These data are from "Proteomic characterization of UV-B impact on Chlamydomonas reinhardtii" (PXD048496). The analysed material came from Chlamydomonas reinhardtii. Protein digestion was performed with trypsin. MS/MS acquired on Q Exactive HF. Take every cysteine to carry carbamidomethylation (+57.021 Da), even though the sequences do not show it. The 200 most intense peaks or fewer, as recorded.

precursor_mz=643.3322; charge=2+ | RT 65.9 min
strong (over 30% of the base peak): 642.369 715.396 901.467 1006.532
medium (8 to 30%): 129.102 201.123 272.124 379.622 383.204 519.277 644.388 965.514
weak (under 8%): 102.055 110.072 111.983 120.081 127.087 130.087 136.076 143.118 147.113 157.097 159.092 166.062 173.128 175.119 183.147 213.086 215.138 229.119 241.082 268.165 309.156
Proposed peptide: GVDLGEPVWWK
Certainty: firm
Mods: none; Molecular formula: C62H88N14O16; Monoisotopic mass: 1284.6503 Da; Mass error: -0.3 ppm; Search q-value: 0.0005; Source protein: Chlorophyll a-b binding protein, chloroplastic (CHLRE_02g110750v5, A0A2K3E2Y8); Location: 237-247; Neutral mass: 1284.650 Da; Stretches of unproven order: G1-V2, G5-E6, P7-V8
Fragment assignments: {"147.113": "y1", "519.277": "y3", "715.396": "y5", "901.467": "y7", "157.097": "b2", "272.124": "b3", "130.087": "y1-NH3", "129.102": "a2", "201.123": "internal DL-CO", "229.119": "internal DL", "102.055": "immonium E", "159.092": "immonium W"}